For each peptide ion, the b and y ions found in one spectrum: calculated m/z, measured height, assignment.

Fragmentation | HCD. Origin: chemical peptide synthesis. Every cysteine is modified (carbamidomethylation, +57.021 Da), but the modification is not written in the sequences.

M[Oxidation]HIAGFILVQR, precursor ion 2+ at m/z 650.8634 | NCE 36
[175.119] 130 <y1>
[285.102] 489 <b2>
[303.178] 48 <y2>
[398.186] 193 <b3>
[402.246] 54 <y3>
[469.223] 20 <b4>
[515.330] 67 <y4>
[577.346] 55 <y10++>
[628.414] 53 <y5>
[775.482] 68 <y6>
[832.504] 357 <y7>
[903.541] 999 <y8>
[1016.625] 634 <y9>
[1153.684] 37 <y10>

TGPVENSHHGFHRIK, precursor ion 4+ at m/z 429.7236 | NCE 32
[147.113] 222 <y1>
[159.076] 535 <b2>
[256.129] 37 <b3>
[260.197] 28 <y2>
[277.182] 45 <y4++>
[298.840] 38 <y7+++>
[379.227] 114 <y6++>
[416.298] 77 <y3>
[447.756] 413 <y7++>
[454.566] 119 <y11+++>
[487.588] 200 <y12+++>
[516.286] 121 <y8++>
[519.939] 309 <y13+++>
[538.946] 50 <y14+++>
[553.357] 118 <y4>
[559.802] 155 <y9++>
[616.823] 479 <y10++>
[681.345] 999 <y11++>
[700.425] 83 <y5>
[730.879] 620 <y12++>
[757.447] 410 <y6>
[894.506] 247 <y7>

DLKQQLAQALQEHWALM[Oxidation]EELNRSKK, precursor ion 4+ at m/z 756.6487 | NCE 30
[147.113] 518 <y1>
[229.118] 331 <b2>
[243.140] 99 <b4++>
[275.208] 76 <y2>
[357.213] 88 <b3>
[399.229] 93 <b7++>
[463.259] 151 <b8++>
[485.272] 179 <b4>
[498.777] 214 <b9++>
[553.287] 71 <y13+++>
[613.330] 210 <b5>
[632.384] 89 <y5>
[667.858] 78 <y11++>
[683.870] 168 <b12++>
[700.362] 242 <y17+++>
[726.414] 127 <b6>
[752.399] 999 <b13++>
[760.376] 107 <b19+++>
[760.898] 219 <y12++>
[766.727] 308 <y19+++>
[797.452] 112 <b7>
[804.422] 178 <y20+++>
[829.428] 193 <y13++>
[847.108] 149 <y21+++>
[889.794] 118 <y22+++>
[893.949] 203 <y14++>
[925.510] 112 <b8>
[932.492] 177 <y23+++>
[957.978] 262 <y15++>
[959.827] 150 <b24+++>
[1003.553] 183 <y8>
[1014.520] 243 <y16++>
[1050.039] 207 <y17++>
[1149.587] 125 <y19++>
[1150.589] 142 <y9>